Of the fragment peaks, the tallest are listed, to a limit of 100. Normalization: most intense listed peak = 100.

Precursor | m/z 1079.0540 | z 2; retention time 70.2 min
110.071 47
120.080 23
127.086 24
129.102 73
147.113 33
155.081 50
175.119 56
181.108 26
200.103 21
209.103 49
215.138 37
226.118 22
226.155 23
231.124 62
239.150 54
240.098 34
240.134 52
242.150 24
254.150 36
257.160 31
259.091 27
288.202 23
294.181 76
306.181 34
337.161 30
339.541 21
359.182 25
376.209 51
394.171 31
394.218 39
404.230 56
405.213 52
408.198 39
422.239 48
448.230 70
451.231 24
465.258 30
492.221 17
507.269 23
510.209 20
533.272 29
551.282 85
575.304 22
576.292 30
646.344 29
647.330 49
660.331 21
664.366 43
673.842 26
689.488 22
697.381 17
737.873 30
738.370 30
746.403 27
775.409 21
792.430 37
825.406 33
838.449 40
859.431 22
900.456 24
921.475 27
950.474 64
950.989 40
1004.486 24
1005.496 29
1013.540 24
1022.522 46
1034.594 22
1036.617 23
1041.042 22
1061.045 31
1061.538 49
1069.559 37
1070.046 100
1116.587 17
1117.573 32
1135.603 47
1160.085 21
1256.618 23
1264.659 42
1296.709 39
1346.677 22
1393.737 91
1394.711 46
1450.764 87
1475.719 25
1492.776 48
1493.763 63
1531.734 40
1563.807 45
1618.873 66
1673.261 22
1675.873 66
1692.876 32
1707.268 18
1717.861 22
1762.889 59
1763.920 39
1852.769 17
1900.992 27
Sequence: QKHAQAVEELTEQLEQFK via the M+1 peak (fairly high, 90%)
Modified residues: none; Theoretical neutral mass: 2155.0909 Da; Protein match: Myosin-11 (MYH11, P35749); Precursor neutral mass: 2156.093 Da (M+1 peak); Stretches of unproven order: Q1-K2, V7-E8, Q13-L14
Annotation: 110.071 is imm H, 120.080 is imm F, 129.102 is y1-H2O, 147.113 is y1, 181.108 is int. HA-CO, 200.103 is int. AQ, 209.103 is int. HA, 215.138 is int. LT, 239.150 is b2-H2O, 240.134 is b2-NH3, 242.150 is int. QL, 257.160 is b2, 259.091 is int. EE, 294.181 is y2, 337.161 is int. HAQ, 376.209 is b3-H2O, 394.218 is b3, 404.230 is y3-H2O, 405.213 is y3-NH3, 408.198 is int. HAQA, 422.239 is y3, 448.230 is b4-NH3, 465.258 is b4, 533.272 is y4-H2O, 551.282 is y4, 575.304 is b5-H2O, 576.292 is b5-NH3, 646.344 is b6-H2O, 647.330 is b6-NH3, 664.366 is b6, 673.842 is b12-H2O^2, 737.873 is b13-H2O^2, 738.370 is b13-NH3^2, 746.403 is b7-NH3, 775.409 is y6-NH3, 792.430 is y6, 859.431 is b15-NH3^2, 921.475 is y7, 950.474 is y16^2, 1004.486 is b9-NH3, 1005.496 is b17^2, 1022.522 is y8, 1069.559 is parent-H2O^2, 1070.046 is parent-NH3^2, 1116.587 is b10-H2O, 1117.573 is b10-NH3, 1135.603 is y9, 1264.659 is y10, 1346.677 is b12-H2O, 1475.719 is b13-NH3, 1492.776 is y12, 1563.807 is y13, 1717.861 is b15-NH3, 1762.889 is y15

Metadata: The biological material was derived from Homo sapiens. Conditions of this sample: clinical group: histologically normal; time: adult; material: urinary bladder; extract: SDS-PAGE gel protein fractionation; method: gel fractionation, LTQ Orbitrap Elite; fraction: 05. Digestion: trypsin. The fragments were produced by HCD.